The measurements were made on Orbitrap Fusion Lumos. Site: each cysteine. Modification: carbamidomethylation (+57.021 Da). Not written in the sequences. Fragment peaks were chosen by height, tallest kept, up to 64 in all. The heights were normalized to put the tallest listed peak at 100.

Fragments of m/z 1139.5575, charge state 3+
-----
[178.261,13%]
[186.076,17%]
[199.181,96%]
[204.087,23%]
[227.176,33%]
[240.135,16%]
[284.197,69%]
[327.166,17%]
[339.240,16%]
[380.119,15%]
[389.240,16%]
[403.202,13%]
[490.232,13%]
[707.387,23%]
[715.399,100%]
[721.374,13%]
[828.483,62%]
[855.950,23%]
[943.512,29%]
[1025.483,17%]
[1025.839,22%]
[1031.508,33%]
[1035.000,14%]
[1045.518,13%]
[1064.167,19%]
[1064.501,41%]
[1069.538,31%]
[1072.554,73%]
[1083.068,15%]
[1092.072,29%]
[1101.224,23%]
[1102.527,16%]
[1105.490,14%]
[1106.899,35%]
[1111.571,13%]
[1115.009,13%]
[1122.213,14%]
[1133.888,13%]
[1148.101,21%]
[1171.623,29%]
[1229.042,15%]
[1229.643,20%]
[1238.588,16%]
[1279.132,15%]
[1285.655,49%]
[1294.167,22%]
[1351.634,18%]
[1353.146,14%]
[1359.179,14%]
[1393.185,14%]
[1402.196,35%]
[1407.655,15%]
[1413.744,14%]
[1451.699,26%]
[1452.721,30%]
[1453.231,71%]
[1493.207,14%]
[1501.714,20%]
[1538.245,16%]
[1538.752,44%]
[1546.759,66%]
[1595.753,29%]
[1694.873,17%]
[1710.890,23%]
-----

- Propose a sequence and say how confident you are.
  LIGMTSEEYLTQNKS[Phospho]VEKNVEDLPTQLEK 0.98

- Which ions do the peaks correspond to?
  389.240 = y3, 715.399 = y6, 828.483 = y7, 943.512 = y8, 1072.554 = y9, 1171.623 = y10, 1285.655 = y11, 1413.744 = y12, 707.387 = y12^2+, 1501.714 = y25^2+, 1595.753 = y27^2+, 1064.167 = y27^3+, 227.176 = b2, 284.197 = b3, 1238.588 = b11, 1351.634 = b23^2+, 1710.890 = y15-H3PO4, 855.950 = y15-H3PO4^2+, 1148.101 = y20-H3PO4^2+, 1229.643 = y21-H3PO4^2+, 1294.167 = y22-H3PO4^2+, 1402.196 = y24-H3PO4^2+, 1452.721 = y25-H3PO4^2+, 1493.207 = y25-NH3^2+, 1546.759 = y27-H3PO4^2+, 1115.009 = b19-NH3^2+, 199.181 = a2, 1106.899 = precursor-H3PO4^3+, 1133.888 = precursor-NH3^3+, 327.166 = int. PTQ, 403.202 = int. IGMT, 1064.501 = y27^3+ M+1, 1453.231 = y25-H3PO4^2+ M+1